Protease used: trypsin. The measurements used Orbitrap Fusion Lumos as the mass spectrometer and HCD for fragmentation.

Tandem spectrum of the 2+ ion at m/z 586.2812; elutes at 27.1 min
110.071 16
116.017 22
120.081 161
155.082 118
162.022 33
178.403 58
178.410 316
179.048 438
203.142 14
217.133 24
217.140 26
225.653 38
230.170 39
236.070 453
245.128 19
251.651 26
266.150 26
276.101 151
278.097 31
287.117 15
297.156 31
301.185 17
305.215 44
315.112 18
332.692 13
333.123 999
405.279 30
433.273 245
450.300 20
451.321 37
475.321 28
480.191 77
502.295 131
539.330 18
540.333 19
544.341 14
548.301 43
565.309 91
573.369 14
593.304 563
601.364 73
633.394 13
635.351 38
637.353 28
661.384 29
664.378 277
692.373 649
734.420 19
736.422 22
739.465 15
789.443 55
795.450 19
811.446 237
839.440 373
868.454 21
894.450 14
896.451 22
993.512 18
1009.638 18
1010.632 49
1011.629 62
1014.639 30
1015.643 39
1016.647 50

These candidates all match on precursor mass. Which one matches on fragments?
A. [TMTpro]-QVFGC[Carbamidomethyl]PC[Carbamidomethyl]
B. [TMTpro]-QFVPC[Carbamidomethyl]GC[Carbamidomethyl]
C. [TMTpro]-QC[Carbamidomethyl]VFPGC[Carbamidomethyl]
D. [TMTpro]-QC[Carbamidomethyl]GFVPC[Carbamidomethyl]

C, [TMTpro]-QC[Carbamidomethyl]VFPGC[Carbamidomethyl]. Matches (b and y ions) = 6 for A, 4 for B, 9 for C and 6 for D.

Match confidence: confident, 99%
Fragment annotation: {"179.05": "y(1)", "236.07": "y(2)", "333.12": "y(3)", "480.19": "y(4)", "433.27": "b(1)", "593.30": "b(2)", "692.37": "b(3)", "839.44": "b(4)", "993.51": "b(6)", "315.11": "y(3)-H2O", "405.28": "a(1)", "565.31": "a(2)", "664.38": "a(3)", "811.45": "a(4)", "155.08": "int. PG", "217.13": "int. FP-CO", "245.13": "int. FP", "120.08": "Imm-F", "305.22": "whole tag"}